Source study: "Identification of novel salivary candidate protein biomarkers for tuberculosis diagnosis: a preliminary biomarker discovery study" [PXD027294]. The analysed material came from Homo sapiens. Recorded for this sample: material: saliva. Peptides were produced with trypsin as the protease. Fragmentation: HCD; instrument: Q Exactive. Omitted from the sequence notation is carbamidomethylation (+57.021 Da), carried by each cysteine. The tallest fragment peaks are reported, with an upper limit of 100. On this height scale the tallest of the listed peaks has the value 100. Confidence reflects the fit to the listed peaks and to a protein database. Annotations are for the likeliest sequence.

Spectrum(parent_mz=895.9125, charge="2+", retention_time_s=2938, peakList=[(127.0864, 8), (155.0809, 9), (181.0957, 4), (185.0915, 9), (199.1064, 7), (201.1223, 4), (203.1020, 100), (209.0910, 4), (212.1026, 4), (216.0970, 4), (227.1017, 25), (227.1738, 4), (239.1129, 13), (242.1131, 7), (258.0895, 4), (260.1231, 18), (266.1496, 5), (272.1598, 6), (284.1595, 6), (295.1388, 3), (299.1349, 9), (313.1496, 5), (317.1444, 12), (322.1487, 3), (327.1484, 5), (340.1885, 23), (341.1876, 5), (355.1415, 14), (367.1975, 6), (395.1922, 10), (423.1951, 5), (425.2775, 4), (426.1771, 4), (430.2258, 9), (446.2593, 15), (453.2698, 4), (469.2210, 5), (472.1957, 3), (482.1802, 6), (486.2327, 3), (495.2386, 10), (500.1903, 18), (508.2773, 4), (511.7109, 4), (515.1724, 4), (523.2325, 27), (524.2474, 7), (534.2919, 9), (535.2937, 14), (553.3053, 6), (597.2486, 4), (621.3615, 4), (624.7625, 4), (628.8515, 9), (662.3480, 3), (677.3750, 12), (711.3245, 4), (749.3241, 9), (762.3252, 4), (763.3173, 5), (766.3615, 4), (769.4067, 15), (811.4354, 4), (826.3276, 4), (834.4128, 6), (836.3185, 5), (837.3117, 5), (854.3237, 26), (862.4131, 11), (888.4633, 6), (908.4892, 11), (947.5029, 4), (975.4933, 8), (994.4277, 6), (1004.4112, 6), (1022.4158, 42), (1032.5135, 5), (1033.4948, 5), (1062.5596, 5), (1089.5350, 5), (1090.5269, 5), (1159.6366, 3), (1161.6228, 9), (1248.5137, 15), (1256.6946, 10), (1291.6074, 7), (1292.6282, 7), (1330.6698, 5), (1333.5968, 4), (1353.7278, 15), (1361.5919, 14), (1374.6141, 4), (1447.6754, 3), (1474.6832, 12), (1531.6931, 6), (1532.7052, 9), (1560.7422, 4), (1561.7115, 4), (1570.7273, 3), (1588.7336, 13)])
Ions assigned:
203.1020: y2 +PS
260.1231: y3 +G
317.1444: y4 +G
430.2258: y5 +L
769.4067: y8 +PEL
239.1129: b2 +TH
500.1903: b4 +TC
597.2486: b5 +P
854.3237: b7 +PC
1022.4158: b9 +PA
511.7109: b9^2
1248.5137: b11 +PE
624.7625: b11^2
1361.5919: b12 +L
1474.6832: b13 +L
1531.6931: b14 +G
1588.7336: b15 +G
185.0915: y2-H2O
242.1131: y3-H2O
299.1349: y4-H2O
322.1487: b3-H2O
482.1802: b4-H2O
836.3185: b7-H2O
1004.4112: b9-H2O
472.1957: a4
826.3276: a7
1333.5968: a12
127.0864: int GP-CO
155.0809: int GP
199.1064: int PE-CO
209.0910: int PE-H2O
212.1026: int GGP
227.1017: int PE
227.1738: int LL
258.0895: int CP
266.1496: int PAP
340.1885: int PEL
355.1415: int CPP
395.1922: int PAPE
426.1771: int PCPA
453.2698: int PELL
508.2773: int PAPEL
515.1724: int CPPC
523.2325: int PPCPA
621.3615: int PAPELL
1532.7052: b14 13C
Putative peptide: THTCPPCPAPELLGGPS
Est. probability: 99%
Mass error: -1.3 ppm; Matched intensity: 62%; Cleavages seen: 10 of 16; Specificity: one end was not made by the enzyme; Residues whose order the peaks leave open: T1-H2, T3-C4, P6-C7, P8-A9, P10-E11, P16-S17